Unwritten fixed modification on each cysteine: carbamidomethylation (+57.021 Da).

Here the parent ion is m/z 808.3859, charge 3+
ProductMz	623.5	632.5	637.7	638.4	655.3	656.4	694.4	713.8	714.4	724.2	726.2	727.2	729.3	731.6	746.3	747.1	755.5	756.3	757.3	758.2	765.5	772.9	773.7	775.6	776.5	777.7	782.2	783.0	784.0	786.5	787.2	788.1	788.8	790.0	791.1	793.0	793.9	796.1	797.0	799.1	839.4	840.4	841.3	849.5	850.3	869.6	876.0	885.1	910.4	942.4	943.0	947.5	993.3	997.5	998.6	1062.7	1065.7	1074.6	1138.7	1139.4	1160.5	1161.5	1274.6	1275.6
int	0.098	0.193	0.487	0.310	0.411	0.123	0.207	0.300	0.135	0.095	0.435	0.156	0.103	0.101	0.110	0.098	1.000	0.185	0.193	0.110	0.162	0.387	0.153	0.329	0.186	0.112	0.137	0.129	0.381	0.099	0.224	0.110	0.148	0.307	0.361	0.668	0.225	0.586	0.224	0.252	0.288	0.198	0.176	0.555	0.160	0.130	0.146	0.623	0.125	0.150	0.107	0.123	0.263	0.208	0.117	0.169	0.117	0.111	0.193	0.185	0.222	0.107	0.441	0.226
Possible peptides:
1. NHEVSPIGSNDLYSALADTYEK	99%
Formula: C105H159N27O39 | Calculated monoisotopic mass: 2422.1288 Da | Explained intensity: 41% | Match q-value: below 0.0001
Assignments:
632.5  b12²⁺
637.7  y11²⁺
655.3  y5
656.4  y5 13C
713.8  b13²⁺
726.2  y6
727.2  y6 13C
757.3  b14²⁺
784.0  b15-H2O²⁺
793.0  b15²⁺
839.4  y7
840.4  y7 13C
849.5  b16²⁺
876.0  b17-H2O²⁺
885.1  b17²⁺
910.4  y8
942.4  b18²⁺
997.5  y9
998.6  y9 13C
1074.6  b20²⁺
1160.5  y10
1161.5  y10 13C

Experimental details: Taxon: Eubacterium limosum. Recorded for this sample: strain: ATCC 8486; genome: CP019962.1; material: cells; treatment: gamma-butyrobetaine as growth substrate; dose: 50 mM; medium: defined anaerobic low salt medium. The peptides result from digestion with trypsin. Spectra from Orbitrap Fusion. Fragment tolerance: 0.5 m/z.